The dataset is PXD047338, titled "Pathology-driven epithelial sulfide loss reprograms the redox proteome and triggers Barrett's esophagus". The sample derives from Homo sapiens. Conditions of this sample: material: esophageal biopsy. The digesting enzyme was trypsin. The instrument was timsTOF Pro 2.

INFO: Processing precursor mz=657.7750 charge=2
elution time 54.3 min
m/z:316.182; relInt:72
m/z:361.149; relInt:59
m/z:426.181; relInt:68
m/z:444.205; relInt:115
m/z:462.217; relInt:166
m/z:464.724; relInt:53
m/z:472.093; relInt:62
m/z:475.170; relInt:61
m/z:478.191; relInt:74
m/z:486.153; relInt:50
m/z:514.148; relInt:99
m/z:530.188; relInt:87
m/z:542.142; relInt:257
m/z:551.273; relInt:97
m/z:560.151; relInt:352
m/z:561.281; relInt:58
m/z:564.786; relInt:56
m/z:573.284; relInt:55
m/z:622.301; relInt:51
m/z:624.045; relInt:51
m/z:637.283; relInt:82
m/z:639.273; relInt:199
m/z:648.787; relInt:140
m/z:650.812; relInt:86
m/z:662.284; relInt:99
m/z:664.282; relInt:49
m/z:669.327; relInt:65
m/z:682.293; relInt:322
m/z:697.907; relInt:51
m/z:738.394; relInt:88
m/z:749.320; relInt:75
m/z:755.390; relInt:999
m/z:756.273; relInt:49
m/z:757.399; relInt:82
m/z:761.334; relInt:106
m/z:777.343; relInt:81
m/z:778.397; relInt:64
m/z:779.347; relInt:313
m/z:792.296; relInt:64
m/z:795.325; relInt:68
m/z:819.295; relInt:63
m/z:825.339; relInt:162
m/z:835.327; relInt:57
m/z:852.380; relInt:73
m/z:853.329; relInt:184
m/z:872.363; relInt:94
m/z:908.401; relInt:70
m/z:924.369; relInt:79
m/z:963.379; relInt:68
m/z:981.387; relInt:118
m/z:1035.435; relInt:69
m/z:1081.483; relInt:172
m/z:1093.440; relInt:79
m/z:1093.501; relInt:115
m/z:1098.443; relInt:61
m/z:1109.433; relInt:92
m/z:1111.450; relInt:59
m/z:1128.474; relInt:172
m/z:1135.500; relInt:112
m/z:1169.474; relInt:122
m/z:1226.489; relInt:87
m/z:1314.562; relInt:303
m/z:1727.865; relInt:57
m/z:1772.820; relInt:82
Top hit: ADGYEPPVQESV with an aluminium ion in place of three protons (+23.958 Da) (unlocalised)
Probability correct: 0.90
From protein: Small ribosomal subunit protein eS1 (RPS3A, P61247); Organism: Homo sapiens
Annotation:
755.390 y7
560.151 b5
542.142 b5-18
853.329 b8
1128.474 y10
462.217 y4
981.387 b9
444.205 y4-18
1226.489 y11-17
908.401 y8
963.379 b9-18
1111.450 y10-17
561.281 y5
835.327 b8-18